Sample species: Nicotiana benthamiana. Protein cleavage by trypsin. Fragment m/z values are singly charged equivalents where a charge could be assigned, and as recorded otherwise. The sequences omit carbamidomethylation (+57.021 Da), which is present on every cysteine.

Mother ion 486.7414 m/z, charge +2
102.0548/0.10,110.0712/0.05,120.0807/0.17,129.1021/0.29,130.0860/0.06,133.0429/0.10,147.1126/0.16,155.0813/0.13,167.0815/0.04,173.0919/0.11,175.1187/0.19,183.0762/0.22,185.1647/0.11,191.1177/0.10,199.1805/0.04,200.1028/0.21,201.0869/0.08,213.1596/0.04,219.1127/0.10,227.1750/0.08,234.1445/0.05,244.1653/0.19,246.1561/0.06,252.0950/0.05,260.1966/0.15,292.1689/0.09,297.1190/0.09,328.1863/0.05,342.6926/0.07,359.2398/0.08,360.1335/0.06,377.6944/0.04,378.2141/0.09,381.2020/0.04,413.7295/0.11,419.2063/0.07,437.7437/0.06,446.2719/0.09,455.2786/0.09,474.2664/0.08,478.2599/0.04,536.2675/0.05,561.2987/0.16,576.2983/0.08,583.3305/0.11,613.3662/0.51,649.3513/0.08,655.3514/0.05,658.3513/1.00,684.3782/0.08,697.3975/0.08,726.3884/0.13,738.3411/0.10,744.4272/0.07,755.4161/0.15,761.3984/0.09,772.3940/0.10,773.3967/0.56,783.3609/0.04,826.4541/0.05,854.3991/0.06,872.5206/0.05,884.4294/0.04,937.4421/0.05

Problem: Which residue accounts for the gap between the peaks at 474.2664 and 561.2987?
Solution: Gap 87.0323: serine (S), residue mass 87.0320.

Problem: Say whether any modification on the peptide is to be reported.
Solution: No, none.

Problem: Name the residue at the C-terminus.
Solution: Arginine, written R.

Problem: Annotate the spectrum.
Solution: y6 (658.3513); b2-H2O (183.0762); y1 (175.1187); y5 (561.2987); a2 (173.0919); y7 (772.3940); a1 (102.0548); b3-H2O (297.1190); b2 (201.0869); y4 (474.2664); y3 (359.2398); y2 (246.1561); y7-H2O++ (377.6944)

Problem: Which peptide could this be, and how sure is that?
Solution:
1) EANPSDLAR: 99%

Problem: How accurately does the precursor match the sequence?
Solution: m/z (calc) = 486.7409; error = +1.1 ppm.

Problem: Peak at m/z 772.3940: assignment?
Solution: That peak, m/z 772.3940, is y7: the last 7 residues (NPSDLAR), charge 1+.

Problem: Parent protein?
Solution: Protein ECERIFERUM 26-like (LOC104233341, A0A1U7X2H8, Nicotiana sylvestris), residues 87 to 95; it is shared, with other genes numbering 3.

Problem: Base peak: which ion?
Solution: Peak at m/z 658.3513, assigned y6: the last 6 residues (PSDLAR), charge 1+.